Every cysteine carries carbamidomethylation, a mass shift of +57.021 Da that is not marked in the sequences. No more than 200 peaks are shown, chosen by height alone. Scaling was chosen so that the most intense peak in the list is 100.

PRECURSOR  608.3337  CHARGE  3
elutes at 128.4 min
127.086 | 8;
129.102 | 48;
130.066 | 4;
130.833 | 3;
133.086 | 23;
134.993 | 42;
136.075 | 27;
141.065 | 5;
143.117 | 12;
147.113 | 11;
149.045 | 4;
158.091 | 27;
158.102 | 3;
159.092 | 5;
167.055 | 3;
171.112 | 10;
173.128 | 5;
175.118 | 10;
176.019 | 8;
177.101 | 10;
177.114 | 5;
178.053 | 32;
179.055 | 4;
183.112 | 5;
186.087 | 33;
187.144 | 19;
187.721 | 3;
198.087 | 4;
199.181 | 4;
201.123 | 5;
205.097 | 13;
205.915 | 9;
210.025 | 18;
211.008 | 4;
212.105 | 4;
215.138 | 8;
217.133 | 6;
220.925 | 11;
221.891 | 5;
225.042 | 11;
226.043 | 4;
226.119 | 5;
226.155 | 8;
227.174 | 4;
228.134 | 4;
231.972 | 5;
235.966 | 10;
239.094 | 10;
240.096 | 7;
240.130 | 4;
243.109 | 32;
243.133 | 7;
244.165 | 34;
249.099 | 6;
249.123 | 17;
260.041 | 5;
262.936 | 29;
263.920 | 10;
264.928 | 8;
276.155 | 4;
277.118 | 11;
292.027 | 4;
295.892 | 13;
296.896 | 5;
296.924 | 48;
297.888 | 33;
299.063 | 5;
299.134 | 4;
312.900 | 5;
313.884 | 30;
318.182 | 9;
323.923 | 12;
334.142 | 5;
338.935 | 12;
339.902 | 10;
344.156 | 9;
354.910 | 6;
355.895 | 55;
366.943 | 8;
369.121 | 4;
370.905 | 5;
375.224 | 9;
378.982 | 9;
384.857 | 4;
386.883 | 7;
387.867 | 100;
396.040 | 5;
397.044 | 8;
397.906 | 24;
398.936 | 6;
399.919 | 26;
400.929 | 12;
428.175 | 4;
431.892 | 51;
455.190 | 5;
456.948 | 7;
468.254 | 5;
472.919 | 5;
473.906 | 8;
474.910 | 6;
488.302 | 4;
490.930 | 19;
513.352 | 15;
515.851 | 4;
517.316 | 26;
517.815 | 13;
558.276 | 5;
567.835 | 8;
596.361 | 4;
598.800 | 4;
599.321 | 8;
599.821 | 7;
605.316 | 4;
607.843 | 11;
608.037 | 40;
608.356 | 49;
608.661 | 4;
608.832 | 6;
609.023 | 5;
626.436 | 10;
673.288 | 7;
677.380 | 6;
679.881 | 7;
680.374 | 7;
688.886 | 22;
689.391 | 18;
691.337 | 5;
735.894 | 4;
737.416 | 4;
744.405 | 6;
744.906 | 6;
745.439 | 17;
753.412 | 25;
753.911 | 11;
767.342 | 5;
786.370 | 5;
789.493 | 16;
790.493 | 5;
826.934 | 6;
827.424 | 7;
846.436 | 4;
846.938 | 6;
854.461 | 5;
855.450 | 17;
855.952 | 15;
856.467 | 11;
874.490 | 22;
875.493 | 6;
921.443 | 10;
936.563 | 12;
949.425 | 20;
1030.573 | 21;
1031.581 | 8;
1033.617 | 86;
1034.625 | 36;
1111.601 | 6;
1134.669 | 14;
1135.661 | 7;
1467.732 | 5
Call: LGFEGGQTPFYIRIPK
Match probability: 99%
PTMs: none
Elemental formula: C87H131N21O22
Theoretical neutral mass: 1821.9778 Da
Precursor mass error: +0.8 ppm
Cleavages seen: 12 of 15
Assignments:
- 129.102: y1-H2O
- 136.075: Y immonium
- 143.117: a2
- 147.113: y1
- 171.112: b2
- 226.155: y2-H2O
- 243.109: internal GGQ
- 244.165: y2
- 318.182: b3
- 344.156: internal GGQT
- 513.352: y4
- 517.316: y8++
- 517.815: y8++ isotope
- 567.835: y9++
- 626.436: y5
- 677.380: internal PFYIR
- 679.881: y12-H2O++
- 680.374: y12-NH3++
- 688.886: y12++
- 689.391: y12++ isotope
- 744.405: y13-H2O++
- 744.906: y13-NH3++
- 753.412: y13++
- 753.911: y13++ isotope
- 789.493: y6
- 790.493: y6 isotope
- 826.934: y14++
- 846.436: y15-H2O++
- 846.938: y15-NH3++
- 855.450: y15++
- 855.952: y15++ isotope
- 936.563: y7
- 1033.617: y8
- 1034.625: y8 isotope
- 1134.669: y9

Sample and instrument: The study covers Homo sapiens and Mus musculus. Digest: trypsin. The experiment used Q Exactive as its mass spectrometer.